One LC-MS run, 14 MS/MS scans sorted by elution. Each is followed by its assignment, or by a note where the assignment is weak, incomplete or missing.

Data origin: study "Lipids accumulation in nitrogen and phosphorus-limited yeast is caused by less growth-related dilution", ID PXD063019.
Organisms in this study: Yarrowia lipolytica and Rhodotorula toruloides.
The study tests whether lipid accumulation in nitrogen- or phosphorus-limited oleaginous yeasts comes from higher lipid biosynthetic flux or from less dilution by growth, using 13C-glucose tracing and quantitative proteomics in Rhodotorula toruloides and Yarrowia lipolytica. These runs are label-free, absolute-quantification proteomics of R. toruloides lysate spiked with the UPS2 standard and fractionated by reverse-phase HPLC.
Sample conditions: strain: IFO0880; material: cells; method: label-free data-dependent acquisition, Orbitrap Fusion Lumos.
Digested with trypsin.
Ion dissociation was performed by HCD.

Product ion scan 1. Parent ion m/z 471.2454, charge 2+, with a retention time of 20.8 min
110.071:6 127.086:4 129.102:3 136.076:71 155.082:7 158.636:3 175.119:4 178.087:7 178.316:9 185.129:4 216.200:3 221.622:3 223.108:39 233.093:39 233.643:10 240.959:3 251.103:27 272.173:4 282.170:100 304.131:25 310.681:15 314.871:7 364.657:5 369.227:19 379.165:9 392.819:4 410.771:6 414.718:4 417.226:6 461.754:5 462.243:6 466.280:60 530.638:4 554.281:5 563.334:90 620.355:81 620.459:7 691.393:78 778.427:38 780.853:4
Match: YSAGPPPPR
Probability correct: 0.99
Backbone bonds with an ion: 8 of 8
Identified fragments:
y1: 175.119
y2: 272.173
y3: 369.227
y4: 466.280
y4 2+: 233.643
y5: 563.334
y5 2+: 282.170
y6: 620.355
y6 2+: 310.681
y7: 691.393
y8: 778.427
b2: 251.103
b4: 379.165
b2-H2O: 233.093
b3-H2O: 304.131
a2: 223.108
parent-H2O 2+: 462.243
int GP-CO: 127.086
int GP: 155.082
imm. Y: 136.076

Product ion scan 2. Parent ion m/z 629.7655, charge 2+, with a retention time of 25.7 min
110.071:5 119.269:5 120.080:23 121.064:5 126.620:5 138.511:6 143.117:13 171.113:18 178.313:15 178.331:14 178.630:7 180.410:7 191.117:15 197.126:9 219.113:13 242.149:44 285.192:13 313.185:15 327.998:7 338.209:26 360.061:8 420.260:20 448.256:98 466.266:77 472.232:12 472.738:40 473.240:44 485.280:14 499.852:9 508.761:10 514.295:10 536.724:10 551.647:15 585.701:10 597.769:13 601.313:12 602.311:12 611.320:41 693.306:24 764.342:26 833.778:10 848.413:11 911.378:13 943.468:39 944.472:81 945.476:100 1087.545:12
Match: FAEM(+15.99)ATGSDEGK
Probability correct: 0.90
Backbone bonds with an ion: 4 of 11
Identified fragments:
y7: 693.306
y8: 764.342
y9: 911.378
b2: 219.113
a2: 191.117
parent-CH4SO 2+: 597.769
imm. F: 120.080

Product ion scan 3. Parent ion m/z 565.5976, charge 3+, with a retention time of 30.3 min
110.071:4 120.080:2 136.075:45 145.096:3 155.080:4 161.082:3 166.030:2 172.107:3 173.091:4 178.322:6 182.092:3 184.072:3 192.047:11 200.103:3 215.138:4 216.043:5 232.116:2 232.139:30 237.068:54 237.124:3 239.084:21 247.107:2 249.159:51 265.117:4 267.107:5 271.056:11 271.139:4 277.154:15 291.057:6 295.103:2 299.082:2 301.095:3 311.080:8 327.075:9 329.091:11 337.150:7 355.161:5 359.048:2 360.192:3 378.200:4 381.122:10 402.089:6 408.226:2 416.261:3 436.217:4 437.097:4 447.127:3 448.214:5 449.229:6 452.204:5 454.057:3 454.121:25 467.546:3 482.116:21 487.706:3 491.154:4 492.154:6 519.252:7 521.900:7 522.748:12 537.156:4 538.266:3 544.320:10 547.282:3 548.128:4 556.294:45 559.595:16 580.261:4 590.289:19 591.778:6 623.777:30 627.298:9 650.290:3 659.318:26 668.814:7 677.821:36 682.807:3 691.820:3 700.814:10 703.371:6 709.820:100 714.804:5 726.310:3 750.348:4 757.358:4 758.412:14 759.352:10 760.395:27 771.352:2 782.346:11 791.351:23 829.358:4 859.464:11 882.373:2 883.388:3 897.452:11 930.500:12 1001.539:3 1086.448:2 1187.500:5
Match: LYTASDM(+15.99)HGIAATDGR
Probability correct: 0.99
Backbone bonds with an ion: 13 of 15
Identified fragments:
y2: 232.139
y4: 448.214
y5: 519.252
y6: 590.289
y7: 703.371
y8: 760.395
y9: 897.452
y9 2+: 449.229
y10 2+: 522.748
y11 2+: 580.261
y12 2+: 623.777
y14 2+: 709.820
y15 2+: 791.351
b2: 277.154
b3: 378.200
y12-CH4SO 2+: 591.778
y13-H2O 2+: 650.290
y14-CH4SO 2+: 677.821
y14-H2O 2+: 700.814
y15-CH4SO 2+: 759.352
y15-H2O 2+: 782.346
b3-H2O: 360.192
b9-H2O 2+: 487.706
a2: 249.159
parent-H2O 3+: 559.595
int TA-CO: 145.096
int TA-H2O: 155.080
int TA: 173.091
int YT-CO: 237.124
int YT-H2O: 247.107
int YT: 265.117
imm. H: 110.071
imm. Y: 136.075

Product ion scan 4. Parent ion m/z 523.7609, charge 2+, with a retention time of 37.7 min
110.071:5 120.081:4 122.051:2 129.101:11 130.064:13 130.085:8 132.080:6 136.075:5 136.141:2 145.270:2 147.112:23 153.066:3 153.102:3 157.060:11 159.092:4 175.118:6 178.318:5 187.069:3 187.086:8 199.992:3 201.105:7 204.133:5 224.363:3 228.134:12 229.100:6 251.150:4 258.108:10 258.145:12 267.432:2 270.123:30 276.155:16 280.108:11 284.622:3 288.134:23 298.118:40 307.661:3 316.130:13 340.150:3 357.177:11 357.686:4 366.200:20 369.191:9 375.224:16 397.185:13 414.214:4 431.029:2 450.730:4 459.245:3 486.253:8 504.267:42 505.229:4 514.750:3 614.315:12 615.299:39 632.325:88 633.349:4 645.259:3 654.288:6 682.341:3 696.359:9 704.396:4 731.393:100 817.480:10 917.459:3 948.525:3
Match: EWVQEVEK
Probability correct: 0.99
Backbone bonds with an ion: 7 of 7
Identified fragments:
y1: 147.112
y2: 276.155
y3: 375.224
y4: 504.267
y5: 632.325
y6: 731.393
y6 2+: 366.200
y7 2+: 459.245
b2: 316.130
y1-H2O: 129.101
y1-NH3: 130.085
y2-H2O: 258.145
y4-H2O: 486.253
y5-H2O: 614.315
y5-NH3: 615.299
y5-H2O 2+: 307.661
y6-NH3 2+: 357.686
y7-NH3 2+: 450.730
b2-H2O: 298.118
b3-H2O: 397.185
b5-H2O: 654.288
a2: 288.134
int VQ: 228.134
int QE: 258.108
int VQE: 357.177
int WVQ: 414.214
imm. W: 159.092

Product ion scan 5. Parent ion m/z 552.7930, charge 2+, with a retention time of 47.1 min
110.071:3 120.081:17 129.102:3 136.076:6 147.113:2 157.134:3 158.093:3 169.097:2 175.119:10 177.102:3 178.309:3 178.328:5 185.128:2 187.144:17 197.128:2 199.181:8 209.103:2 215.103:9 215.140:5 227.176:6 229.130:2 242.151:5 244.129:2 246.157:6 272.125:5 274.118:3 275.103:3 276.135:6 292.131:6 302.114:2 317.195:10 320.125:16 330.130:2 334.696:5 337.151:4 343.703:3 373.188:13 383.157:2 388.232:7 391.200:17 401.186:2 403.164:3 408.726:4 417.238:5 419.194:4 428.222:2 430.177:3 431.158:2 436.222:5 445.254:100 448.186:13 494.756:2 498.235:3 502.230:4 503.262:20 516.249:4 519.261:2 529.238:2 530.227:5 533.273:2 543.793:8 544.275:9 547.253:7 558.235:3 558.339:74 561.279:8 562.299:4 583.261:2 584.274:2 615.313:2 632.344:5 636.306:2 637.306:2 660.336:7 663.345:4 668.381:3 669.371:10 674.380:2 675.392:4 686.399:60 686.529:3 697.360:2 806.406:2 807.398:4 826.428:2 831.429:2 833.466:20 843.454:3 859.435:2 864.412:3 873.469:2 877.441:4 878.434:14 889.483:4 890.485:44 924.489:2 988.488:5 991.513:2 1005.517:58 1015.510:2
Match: VDGFQLGAAAR
Probability correct: 0.99
Backbone bonds with an ion: 10 of 10
Identified fragments:
y1: 175.119
y2: 246.157
y3: 317.195
y4: 388.232
y5: 445.254
y6: 558.339
y7: 686.399
y7 2+: 343.703
y8: 833.466
y8 2+: 417.238
y9: 890.485
y10: 1005.517
y10 2+: 503.262
b2: 215.103
b3: 272.125
b4: 419.194
b5: 547.253
b6: 660.336
b9: 859.435
y1-NH3: 158.093
y2-NH3: 229.130
y7-NH3: 669.371
y8-NH3 2+: 408.726
y9-NH3: 873.469
y10-NH3: 988.488
b4-H2O: 401.186
b5-H2O: 529.238
b5-NH3: 530.227
a3: 244.129
a4: 391.200
a5: 519.261
a6: 632.344
parent-H2O 2+: 543.793
int QL: 242.151
int FQ: 276.135
int DGF: 320.125
int DGFQ: 448.186
imm. F: 120.081

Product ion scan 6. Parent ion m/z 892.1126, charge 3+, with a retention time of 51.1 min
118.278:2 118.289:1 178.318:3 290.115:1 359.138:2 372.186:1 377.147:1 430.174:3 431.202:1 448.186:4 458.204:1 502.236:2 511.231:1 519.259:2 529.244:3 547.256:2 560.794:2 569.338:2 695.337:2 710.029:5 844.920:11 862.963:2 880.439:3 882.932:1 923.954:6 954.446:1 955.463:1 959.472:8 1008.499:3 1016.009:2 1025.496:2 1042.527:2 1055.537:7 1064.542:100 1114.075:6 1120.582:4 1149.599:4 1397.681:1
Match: ASSMAVPIASAPTTPGDHEERPPLSR
Probability correct: 0.90
Backbone bonds with an ion: 11 of 25
Identified fragments:
y5: 569.338
y9: 1120.582
y9 2+: 560.794
y12 2+: 695.337
y15 2+: 844.920
y16 2+: 880.439
y17 2+: 923.954
y18 2+: 959.472
y19 2+: 1016.009
y20 2+: 1064.542
y21 2+: 1114.075
y22 2+: 1149.599
b4: 377.147
b5: 448.186
b6: 547.256
y20-H2O 2+: 1055.537
b4-H2O: 359.138
b5-H2O: 430.174
b6-H2O: 529.244
a6: 519.259
int SMA: 290.115

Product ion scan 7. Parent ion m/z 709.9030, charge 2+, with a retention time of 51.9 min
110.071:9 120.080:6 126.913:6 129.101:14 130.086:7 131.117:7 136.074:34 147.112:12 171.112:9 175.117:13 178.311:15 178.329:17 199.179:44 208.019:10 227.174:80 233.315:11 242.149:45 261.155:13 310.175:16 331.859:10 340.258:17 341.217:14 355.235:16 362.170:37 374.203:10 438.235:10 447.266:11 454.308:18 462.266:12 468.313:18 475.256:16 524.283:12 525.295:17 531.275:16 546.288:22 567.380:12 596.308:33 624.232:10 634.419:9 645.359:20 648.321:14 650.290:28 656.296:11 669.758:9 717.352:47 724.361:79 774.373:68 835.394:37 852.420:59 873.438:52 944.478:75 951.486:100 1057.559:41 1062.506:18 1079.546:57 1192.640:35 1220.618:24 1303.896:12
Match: ILLQVQGASAQYK
Probability correct: 0.99
Backbone bonds with an ion: 9 of 12
Identified fragments:
y1: 147.112
y2: 310.175
y3: 438.235
y5: 596.308
y7: 724.361
y8: 852.420
y9: 951.486
y10: 1079.546
y11: 1192.640
b2: 227.174
b3: 340.258
b4: 468.313
b5: 567.380
y1-H2O: 129.101
y1-NH3: 130.086
y8-NH3: 835.394
y10-NH3: 1062.506
y10-H2O 2+: 531.275
a2: 199.179
int LQ: 242.149
int LQV: 341.217
int LLQ: 355.235
imm. Y: 136.074

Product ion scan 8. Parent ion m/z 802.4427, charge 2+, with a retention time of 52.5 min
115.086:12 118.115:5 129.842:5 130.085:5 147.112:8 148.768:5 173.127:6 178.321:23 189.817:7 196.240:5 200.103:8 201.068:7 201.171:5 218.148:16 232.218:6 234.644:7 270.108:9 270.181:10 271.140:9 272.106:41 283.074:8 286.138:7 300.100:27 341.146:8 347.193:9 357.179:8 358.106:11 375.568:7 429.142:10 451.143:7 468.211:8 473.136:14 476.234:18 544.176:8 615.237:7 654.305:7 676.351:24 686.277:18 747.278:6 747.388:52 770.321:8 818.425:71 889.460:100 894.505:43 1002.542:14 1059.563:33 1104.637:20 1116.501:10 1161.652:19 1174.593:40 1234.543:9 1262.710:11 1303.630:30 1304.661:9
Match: AQAATGPLPPSLANAPK
Probability correct: 0.90
Backbone bonds with an ion: 7 of 16
Identified fragments:
y1: 147.112
y9: 894.505
y11: 1104.637
y12: 1161.652
y13: 1262.710
b2: 200.103
b3: 271.140
y1-NH3: 130.085

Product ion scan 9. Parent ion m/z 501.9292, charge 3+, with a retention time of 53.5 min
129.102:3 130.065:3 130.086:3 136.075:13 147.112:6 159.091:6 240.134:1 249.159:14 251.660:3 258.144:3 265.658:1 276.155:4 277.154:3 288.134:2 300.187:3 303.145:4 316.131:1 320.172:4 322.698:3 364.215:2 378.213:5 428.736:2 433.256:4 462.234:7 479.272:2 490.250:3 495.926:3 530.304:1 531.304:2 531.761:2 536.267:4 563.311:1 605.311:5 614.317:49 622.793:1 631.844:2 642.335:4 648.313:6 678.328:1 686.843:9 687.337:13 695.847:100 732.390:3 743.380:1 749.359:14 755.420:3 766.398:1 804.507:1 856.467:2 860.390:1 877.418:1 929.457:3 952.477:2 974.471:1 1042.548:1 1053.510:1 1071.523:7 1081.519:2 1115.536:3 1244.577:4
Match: LYRPPQTWWEK
Probability correct: 0.99
Backbone bonds with an ion: 10 of 10
Identified fragments:
y1: 147.112
y2: 276.155
y3: 462.234
y4: 648.313
y5: 749.359
y6: 877.418
y7: 974.471
y8: 1071.523
y8 2+: 536.267
y9 2+: 614.317
y10 2+: 695.847
b2: 277.154
b3: 433.256
b4: 530.304
b4 2+: 265.658
b6: 755.420
b6 2+: 378.213
b7: 856.467
b7 2+: 428.736
b8: 1042.548
y1-H2O: 129.102
y1-NH3: 130.086
y2-H2O: 258.144
y6-NH3: 860.390
y8-H2O: 1053.510
y9-H2O 2+: 605.311
y10-H2O 2+: 686.843
y10-NH3 2+: 687.337
a2: 249.159
parent-H2O 3+: 495.926
int TW: 288.134
int WE: 316.131
int YR: 320.172
int RPPQ: 479.272
imm. Y: 136.075
imm. W: 159.091

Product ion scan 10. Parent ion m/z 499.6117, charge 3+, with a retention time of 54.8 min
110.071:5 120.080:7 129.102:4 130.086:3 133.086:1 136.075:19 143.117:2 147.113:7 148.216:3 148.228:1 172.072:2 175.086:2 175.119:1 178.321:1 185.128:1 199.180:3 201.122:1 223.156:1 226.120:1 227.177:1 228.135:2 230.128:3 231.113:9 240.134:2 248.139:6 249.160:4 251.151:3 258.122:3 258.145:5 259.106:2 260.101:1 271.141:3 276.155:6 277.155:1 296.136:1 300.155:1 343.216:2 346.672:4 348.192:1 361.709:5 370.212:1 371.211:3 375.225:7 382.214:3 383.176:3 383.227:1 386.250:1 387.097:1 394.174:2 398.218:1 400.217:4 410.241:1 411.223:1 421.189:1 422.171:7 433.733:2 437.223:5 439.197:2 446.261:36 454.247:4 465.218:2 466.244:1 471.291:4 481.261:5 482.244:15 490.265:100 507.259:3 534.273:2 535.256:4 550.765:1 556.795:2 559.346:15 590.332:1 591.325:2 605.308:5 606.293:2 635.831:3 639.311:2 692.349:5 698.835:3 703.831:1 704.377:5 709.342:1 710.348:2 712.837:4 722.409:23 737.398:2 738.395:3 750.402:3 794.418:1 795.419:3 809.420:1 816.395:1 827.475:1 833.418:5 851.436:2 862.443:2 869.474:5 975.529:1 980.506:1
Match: LISAHLGIPEQYR
Probability correct: 0.90
Backbone bonds with an ion: 7 of 12
Identified fragments:
y1: 175.119
y3: 466.244
y5 2+: 346.672
y7: 862.443
y8: 975.529
y9 2+: 556.795
y11 2+: 635.831
b2: 227.177
a2: 199.180
imm. H: 110.071
imm. Y: 136.075

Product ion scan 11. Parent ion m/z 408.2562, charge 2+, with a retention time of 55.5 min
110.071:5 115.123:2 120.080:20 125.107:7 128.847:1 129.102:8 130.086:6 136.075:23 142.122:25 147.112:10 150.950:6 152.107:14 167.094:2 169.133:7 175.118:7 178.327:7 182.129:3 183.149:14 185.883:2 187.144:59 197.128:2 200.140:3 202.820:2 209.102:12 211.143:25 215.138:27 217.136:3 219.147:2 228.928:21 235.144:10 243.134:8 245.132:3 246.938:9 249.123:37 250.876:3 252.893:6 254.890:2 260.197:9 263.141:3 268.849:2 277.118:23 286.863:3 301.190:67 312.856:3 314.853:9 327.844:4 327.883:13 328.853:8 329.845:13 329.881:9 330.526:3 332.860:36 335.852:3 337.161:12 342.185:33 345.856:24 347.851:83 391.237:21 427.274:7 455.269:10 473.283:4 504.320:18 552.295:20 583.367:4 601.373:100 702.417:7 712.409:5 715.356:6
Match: LTPLMLK
Probability correct: 0.98
Backbone bonds with an ion: 6 of 6
Identified fragments:
y1: 147.112
y2: 260.197
y3: 391.237
y4: 504.320
y5: 601.373
y5 2+: 301.190
y6: 702.417
b2: 215.138
y1-H2O: 129.102
y1-NH3: 130.086
b2-H2O: 197.128
a2: 187.144
int PLM: 342.185
int PLML: 455.269

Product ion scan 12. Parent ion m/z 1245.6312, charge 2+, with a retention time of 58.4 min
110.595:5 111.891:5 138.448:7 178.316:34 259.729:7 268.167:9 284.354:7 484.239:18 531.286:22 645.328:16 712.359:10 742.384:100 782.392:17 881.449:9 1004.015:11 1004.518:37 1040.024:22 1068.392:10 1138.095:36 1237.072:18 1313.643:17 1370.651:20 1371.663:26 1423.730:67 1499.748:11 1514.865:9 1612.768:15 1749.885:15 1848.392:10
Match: SEPVAPLALNGAGPSSATQPPAGASSR
Probability correct: 0.60
Identified fragments:
y7: 645.328
y8: 742.384
y14: 1313.643
y18: 1612.768
y22 2+: 1004.015
b5: 484.239
int PVA: 268.167

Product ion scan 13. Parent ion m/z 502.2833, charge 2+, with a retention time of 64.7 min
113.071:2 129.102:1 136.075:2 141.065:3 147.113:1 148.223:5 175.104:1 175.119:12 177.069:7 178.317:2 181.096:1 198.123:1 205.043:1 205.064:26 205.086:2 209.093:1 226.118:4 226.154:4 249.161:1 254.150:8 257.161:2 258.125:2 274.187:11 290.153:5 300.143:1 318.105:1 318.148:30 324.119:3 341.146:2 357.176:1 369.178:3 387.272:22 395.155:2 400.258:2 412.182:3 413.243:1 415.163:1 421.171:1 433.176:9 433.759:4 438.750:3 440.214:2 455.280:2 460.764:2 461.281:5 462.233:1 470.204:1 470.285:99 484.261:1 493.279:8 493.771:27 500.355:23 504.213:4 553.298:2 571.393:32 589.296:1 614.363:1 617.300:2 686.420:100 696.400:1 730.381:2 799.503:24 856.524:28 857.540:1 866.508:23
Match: M(+15.99)GLDALLVR
Probability correct: 0.99
Backbone bonds with an ion: 8 of 8
Identified fragments:
y1: 175.119
y2: 274.187
y3: 387.272
y4: 500.355
y5: 571.393
y6: 686.420
y7: 799.503
y7 2+: 400.258
y8: 856.524
b2: 205.064
b3: 318.148
b4: 433.176
b5: 504.213
b6: 617.300
b7: 730.381
y2-NH3: 257.161
b2-CH4SO: 141.065
b3-CH4SO: 254.150
b4-CH4SO: 369.178
b4-H2O: 415.163
b5-CH4SO: 440.214
b6-CH4SO: 553.298
a2: 177.069
a3: 290.153
parent-CH4SO 2+: 470.285
parent-H2O 2+: 493.279
parent-NH3 2+: 493.771
int GLDA: 357.176

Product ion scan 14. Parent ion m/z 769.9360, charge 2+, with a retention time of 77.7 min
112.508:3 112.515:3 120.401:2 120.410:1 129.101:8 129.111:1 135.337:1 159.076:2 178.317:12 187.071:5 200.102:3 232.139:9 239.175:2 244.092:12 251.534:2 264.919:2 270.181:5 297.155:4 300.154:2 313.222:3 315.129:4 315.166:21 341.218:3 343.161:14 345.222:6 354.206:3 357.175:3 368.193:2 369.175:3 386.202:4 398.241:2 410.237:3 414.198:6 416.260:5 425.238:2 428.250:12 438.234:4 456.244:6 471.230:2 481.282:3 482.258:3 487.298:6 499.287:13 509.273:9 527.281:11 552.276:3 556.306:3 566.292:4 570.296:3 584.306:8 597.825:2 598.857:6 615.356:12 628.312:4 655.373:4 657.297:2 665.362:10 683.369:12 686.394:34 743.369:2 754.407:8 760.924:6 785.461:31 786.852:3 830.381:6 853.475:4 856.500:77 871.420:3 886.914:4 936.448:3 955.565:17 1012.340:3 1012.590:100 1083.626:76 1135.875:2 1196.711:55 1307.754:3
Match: GEGVLAGVAVAQAALGR
Probability correct: 0.99
Backbone bonds with an ion: 14 of 16
Identified fragments:
y2: 232.139
y3: 345.222
y4: 416.260
y5: 487.298
y6: 615.356
y7: 686.394
y8: 785.461
y9: 856.500
y10: 955.565
y11: 1012.590
y12: 1083.626
y13: 1196.711
y13 2+: 598.857
b2: 187.071
b3: 244.092
b4: 343.161
b5: 456.244
b6: 527.281
b7: 584.306
b8: 683.369
b9: 754.407
b10: 853.475
b5-H2O: 438.234
b6-H2O: 509.273
b7-H2O: 566.292
b8-H2O: 665.362
a2: 159.076
a4: 315.166
a5: 428.250
a6: 499.287
a7: 556.306
a8: 655.373
parent-H2O 2+: 760.924
int AQ: 200.102
int GVL: 270.181
int GVLA: 341.218